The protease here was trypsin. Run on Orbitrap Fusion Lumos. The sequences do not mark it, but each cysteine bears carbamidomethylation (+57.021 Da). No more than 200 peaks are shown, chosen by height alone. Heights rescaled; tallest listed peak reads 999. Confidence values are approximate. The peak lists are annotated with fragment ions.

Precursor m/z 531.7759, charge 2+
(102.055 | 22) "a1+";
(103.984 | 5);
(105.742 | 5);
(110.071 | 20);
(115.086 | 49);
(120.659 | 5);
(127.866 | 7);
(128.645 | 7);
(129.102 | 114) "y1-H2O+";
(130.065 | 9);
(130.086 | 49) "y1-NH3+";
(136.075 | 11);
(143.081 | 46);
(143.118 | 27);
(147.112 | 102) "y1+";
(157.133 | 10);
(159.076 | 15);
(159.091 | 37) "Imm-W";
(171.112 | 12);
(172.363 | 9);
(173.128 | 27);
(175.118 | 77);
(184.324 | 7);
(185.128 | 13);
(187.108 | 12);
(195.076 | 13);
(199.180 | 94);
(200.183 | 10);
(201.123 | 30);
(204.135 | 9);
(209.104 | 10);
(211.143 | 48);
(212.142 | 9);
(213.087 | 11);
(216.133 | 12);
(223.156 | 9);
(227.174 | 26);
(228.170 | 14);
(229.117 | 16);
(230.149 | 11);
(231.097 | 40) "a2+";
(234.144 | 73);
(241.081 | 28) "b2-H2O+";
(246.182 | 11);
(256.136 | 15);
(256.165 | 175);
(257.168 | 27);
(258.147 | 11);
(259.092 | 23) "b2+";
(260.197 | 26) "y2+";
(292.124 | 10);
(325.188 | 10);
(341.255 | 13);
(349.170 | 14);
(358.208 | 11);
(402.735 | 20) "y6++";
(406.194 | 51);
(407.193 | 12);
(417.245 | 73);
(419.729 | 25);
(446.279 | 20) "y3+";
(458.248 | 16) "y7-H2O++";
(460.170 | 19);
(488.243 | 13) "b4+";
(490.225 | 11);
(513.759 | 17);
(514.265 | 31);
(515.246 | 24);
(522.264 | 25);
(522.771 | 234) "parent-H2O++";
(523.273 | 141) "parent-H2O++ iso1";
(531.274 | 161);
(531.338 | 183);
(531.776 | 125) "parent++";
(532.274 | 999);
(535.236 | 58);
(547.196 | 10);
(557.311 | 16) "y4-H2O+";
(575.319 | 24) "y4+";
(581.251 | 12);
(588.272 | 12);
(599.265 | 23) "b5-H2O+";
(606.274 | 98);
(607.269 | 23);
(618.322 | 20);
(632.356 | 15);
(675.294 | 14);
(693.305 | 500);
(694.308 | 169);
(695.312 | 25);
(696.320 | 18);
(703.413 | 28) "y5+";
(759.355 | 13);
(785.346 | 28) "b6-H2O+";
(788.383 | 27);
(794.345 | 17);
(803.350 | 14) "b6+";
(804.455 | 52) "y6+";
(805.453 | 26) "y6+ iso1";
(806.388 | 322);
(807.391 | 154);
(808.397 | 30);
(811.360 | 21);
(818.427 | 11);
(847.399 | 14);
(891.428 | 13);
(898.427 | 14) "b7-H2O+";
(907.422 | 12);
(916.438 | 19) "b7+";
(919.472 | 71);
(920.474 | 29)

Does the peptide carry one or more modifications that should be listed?
Negative.

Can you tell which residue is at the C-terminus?
Residue: lysine (K).

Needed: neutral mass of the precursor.
The neutral mass is 1061.537 Da, from (m/z − 1.00728) × 2.

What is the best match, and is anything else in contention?
EETKEWLK
How sure: probable, 95%
Competing matches: n/a
Another precursor seems to contribute: AAIISAEGDSK, charge 2, m/z 531.28; its peaks: 143.081 b2+; 234.144 y2+; 256.165 b3+; 349.170 y3+; 406.194 y4+; 535.236 y5+; 606.274 y6+; 693.305 y7+; 806.388 y8+; 919.472 y9+